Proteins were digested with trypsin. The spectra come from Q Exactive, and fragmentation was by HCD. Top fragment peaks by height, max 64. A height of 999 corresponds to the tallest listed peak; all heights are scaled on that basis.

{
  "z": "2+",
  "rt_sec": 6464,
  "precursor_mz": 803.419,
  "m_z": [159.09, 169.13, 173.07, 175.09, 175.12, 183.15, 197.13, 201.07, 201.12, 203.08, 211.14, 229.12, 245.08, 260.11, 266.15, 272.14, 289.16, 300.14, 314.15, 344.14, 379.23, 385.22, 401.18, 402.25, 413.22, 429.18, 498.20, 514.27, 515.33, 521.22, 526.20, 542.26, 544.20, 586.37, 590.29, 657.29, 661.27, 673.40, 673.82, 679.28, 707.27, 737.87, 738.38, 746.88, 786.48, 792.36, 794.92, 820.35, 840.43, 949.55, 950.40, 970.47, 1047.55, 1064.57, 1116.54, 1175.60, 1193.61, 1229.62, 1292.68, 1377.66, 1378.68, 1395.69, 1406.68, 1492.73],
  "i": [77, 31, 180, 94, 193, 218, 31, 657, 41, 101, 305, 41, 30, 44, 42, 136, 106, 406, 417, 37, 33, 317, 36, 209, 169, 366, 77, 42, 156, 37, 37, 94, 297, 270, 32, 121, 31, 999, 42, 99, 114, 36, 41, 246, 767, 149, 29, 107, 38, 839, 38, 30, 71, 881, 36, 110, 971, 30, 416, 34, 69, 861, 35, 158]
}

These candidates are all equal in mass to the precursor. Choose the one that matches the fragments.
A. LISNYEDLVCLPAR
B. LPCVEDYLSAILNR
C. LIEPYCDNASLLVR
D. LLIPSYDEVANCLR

Choose B, LPCVEDYLSAILNR. Count of matched b and y ions: 4 for A, 20 for B, 3 for C and 3 for D.

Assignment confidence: firm
Ions assigned: y1 175.12 | y2 289.16 | y3 402.25 | y4 515.33 | y5 586.37 | y6 673.40 | y7 786.48 | y8 949.55 | y9 1064.57 | y10 1193.61 | y11 1292.68 | y12 1395.69 | y13 1492.73 | y13 2+ 746.88 | b2 211.14 | b3 314.15 | b4 413.22 | b5 542.26 | b6 657.29 | b7 820.35 | y9-NH3 1047.55 | y10-H2O 1175.60 | y12-NH3 1378.68 | y13-H2O 2+ 737.87 | a2 183.15 | a4 385.22 | a5 514.27 | a7 792.36 | int(PC-CO) 173.07 | int(CV-CO) 175.09 | int(PC) 201.07 | int(LS) 201.12 | int(CV) 203.08 | int(VE) 229.12 | int(ED) 245.08 | int(PCV) 300.14 | int(VED) 344.14 | int(PCVE) 429.18 | int(PCVED) 544.20 | int(PCVEDY) 707.27 | y13-H2O 2+ isotope 738.38